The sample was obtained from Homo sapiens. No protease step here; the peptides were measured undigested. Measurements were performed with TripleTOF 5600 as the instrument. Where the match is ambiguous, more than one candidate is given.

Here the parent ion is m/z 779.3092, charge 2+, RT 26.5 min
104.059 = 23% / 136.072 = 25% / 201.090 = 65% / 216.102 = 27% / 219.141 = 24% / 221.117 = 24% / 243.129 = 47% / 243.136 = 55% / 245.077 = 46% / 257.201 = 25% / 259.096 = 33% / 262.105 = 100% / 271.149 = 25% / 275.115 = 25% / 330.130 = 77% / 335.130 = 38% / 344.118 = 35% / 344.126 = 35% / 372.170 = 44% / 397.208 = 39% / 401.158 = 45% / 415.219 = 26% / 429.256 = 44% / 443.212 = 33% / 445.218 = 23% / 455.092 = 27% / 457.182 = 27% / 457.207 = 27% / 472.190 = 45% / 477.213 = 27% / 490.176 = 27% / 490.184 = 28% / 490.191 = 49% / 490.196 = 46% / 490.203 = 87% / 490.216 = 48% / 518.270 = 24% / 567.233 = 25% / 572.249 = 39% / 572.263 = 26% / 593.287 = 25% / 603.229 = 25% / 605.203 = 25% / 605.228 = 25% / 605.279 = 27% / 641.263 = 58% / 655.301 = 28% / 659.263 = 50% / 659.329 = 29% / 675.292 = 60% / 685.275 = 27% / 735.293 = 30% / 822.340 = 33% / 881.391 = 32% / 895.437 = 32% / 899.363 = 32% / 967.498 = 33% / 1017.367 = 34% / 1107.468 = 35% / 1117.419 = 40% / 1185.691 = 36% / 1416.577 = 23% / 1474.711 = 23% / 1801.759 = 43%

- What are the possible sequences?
  AEELESYMDPMNE
Match confidence: 0.99

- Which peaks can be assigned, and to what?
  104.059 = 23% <n/a> / 136.072 = 25% <n/a> / 201.090 = 65% <b(2)> / 216.102 = 27% <n/a> / 219.141 = 24% <n/a> / 221.117 = 24% <n/a> / 243.129 = 47% <n/a> / 243.136 = 55% <n/a> / 245.077 = 46% <y(2)-NH3> / 257.201 = 25% <n/a> / 259.096 = 33% <n/a> / 262.105 = 100% <y(2)> / 271.149 = 25% <n/a> / 275.115 = 25% <n/a> / 330.130 = 77% <b(3)> / 335.130 = 38% <n/a> / 344.118 = 35% <n/a> / 344.126 = 35% <int MDP> / 372.170 = 44% <n/a> / 397.208 = 39% <n/a> / 401.158 = 45% <n/a> / 415.219 = 26% <a(4)> / 429.256 = 44% <n/a> / 443.212 = 33% <b(4)> / 445.218 = 23% <n/a> / 455.092 = 27% <n/a> / 457.182 = 27% <n/a> / 457.207 = 27% <n/a> / 472.190 = 45% <y(4)-H2O> / 477.213 = 27% <n/a> / 490.176 = 27% <n/a> / 490.184 = 28% <n/a> / 490.191 = 49% <n/a> / 490.196 = 46% <y(4)> / 490.203 = 87% <n/a> / 490.216 = 48% <n/a> / 518.270 = 24% <n/a> / 567.233 = 25% <n/a> / 572.249 = 39% <n/a> / 572.263 = 26% <b(5)> / 593.287 = 25% <n/a> / 603.229 = 25% <n/a> / 605.203 = 25% <n/a> / 605.228 = 25% <y(5)> / 605.279 = 27% <n/a> / 641.263 = 58% <n/a> / 655.301 = 28% <n/a> / 659.263 = 50% <n/a> / 659.329 = 29% <n/a> / 675.292 = 60% <n/a> / 685.275 = 27% <n/a> / 735.293 = 30% <n/a> / 822.340 = 33% <b(7)> / 881.391 = 32% <n/a> / 895.437 = 32% <n/a> / 899.363 = 32% <n/a> / 967.498 = 33% <n/a> / 1017.367 = 34% <n/a> / 1107.468 = 35% <n/a> / 1117.419 = 40% <n/a> / 1185.691 = 36% <n/a> / 1416.577 = 23% <n/a> / 1474.711 = 23% <n/a> / 1801.759 = 43% <n/a>

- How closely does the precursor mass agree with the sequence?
  The calculated m/z equals 779.3078; accordingly, the error equals +1.8 ppm.

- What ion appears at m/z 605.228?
  m/z 605.228 is due to y(5), that is, the last 5 residues (DPMNE), charge 1+.

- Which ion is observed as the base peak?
  Ion: y(2). m/z: 262.105. Corresponds to the last 2 residues (NE), charge 1+.